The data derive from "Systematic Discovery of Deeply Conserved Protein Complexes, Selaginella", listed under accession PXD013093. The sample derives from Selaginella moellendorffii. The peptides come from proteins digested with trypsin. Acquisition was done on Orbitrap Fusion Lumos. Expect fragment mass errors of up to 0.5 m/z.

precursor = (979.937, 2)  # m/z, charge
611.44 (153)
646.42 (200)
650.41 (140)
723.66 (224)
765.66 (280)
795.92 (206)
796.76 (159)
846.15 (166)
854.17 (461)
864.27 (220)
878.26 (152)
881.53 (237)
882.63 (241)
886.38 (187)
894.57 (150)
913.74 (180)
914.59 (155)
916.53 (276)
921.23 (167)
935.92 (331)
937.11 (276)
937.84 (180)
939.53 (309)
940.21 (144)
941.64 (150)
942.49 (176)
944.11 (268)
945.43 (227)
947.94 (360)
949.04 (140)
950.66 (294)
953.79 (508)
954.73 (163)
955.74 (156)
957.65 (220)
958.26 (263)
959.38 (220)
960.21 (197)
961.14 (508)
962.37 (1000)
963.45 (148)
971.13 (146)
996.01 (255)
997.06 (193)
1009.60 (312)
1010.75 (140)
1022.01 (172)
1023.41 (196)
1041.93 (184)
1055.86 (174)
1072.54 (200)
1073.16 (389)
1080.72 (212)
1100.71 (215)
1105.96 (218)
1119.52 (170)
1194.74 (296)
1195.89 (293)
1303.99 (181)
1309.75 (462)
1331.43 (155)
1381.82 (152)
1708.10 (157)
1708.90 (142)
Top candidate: HDPTQADGQGNDLGSQYR [45%]; HDPTQADGQGNDIGSQYR [45%]
These differ only by I and L, which have the same mass.
Precursor neutral mass: 1957.859 Da
Peak assignments, assuming the first: b_6 at 650.41 | y_6 at 723.66 | b_7 at 765.66 | y_16^2+ at 854.17 | b_9 at 950.66 | prec-H2O^2+ at 971.13 | y_9 at 1009.60 | y_9 isotope at 1010.75 | y_11 at 1194.74 | y_12 at 1309.75